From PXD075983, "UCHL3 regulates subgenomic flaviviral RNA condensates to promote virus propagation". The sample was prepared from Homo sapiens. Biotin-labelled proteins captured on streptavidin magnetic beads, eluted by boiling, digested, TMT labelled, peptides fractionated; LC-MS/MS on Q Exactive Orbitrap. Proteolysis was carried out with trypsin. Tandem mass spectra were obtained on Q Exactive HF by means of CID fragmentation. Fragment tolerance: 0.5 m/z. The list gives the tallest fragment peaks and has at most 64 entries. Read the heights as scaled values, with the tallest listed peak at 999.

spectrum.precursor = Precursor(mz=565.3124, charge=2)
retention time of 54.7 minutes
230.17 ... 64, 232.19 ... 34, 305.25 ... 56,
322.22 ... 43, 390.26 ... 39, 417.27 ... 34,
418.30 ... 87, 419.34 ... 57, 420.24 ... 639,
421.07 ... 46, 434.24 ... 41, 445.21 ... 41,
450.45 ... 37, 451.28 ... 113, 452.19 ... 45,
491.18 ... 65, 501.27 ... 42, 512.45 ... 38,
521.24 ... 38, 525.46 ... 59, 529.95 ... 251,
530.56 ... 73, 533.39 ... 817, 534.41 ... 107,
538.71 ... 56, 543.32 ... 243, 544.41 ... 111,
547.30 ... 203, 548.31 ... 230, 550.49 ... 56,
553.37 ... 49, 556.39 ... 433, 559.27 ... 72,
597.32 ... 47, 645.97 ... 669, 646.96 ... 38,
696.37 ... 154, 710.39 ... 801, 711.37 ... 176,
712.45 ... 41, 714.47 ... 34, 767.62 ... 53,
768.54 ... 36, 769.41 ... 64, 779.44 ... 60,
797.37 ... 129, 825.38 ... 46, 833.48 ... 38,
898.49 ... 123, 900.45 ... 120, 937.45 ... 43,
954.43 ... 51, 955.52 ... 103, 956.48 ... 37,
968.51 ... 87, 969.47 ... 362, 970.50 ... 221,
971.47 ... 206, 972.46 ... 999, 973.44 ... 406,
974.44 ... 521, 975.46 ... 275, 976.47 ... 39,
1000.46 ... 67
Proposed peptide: (+304.21)-DLYTTGR
P(correct): 0.99
Modified residues: a TMTpro tag on the N-terminus; Error: +0.2 ppm; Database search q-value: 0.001; From protein: Proliferation marker protein Ki-67 (MKI67, P46013); Protein's organism: Homo sapiens; Residues whose order the peaks leave open: none
Peak labels:
230.17 ... 64 = none, 232.19 ... 34 = y(2), 305.25 ... 56 = none,
322.22 ... 43 = none, 390.26 ... 39 = none, 417.27 ... 34 = y(4)-17,
418.30 ... 87 = none, 419.34 ... 57 = none, 420.24 ... 639 = b(1),
421.07 ... 46 = b(1) iso1, 434.24 ... 41 = y(4), 445.21 ... 41 = none,
450.45 ... 37 = none, 451.28 ... 113 = none, 452.19 ... 45 = none,
491.18 ... 65 = none, 501.27 ... 42 = none, 512.45 ... 38 = none,
521.24 ... 38 = none, 525.46 ... 59 = none, 529.95 ... 251 = none,
530.56 ... 73 = none, 533.39 ... 817 = b(2), 534.41 ... 107 = b(2) iso1,
538.71 ... 56 = none, 543.32 ... 243 = none, 544.41 ... 111 = none,
547.30 ... 203 = none, 548.31 ... 230 = none, 550.49 ... 56 = none,
553.37 ... 49 = none, 556.39 ... 433 = prec-18^2, 559.27 ... 72 = none,
597.32 ... 47 = y(5), 645.97 ... 669 = none, 646.96 ... 38 = none,
696.37 ... 154 = b(3), 710.39 ... 801 = y(6), 711.37 ... 176 = y(6) iso1,
712.45 ... 41 = none, 714.47 ... 34 = none, 767.62 ... 53 = none,
768.54 ... 36 = none, 769.41 ... 64 = a(4), 779.44 ... 60 = b(4)-18,
797.37 ... 129 = b(4), 825.38 ... 46 = none, 833.48 ... 38 = none,
898.49 ... 123 = b(5), 900.45 ... 120 = none, 937.45 ... 43 = b(6)-18,
954.43 ... 51 = none, 955.52 ... 103 = b(6), 956.48 ... 37 = b(6) iso1,
968.51 ... 87 = none, 969.47 ... 362 = none, 970.50 ... 221 = none,
971.47 ... 206 = none, 972.46 ... 999 = none, 973.44 ... 406 = none,
974.44 ... 521 = none, 975.46 ... 275 = none, 976.47 ... 39 = none,
1000.46 ... 67 = none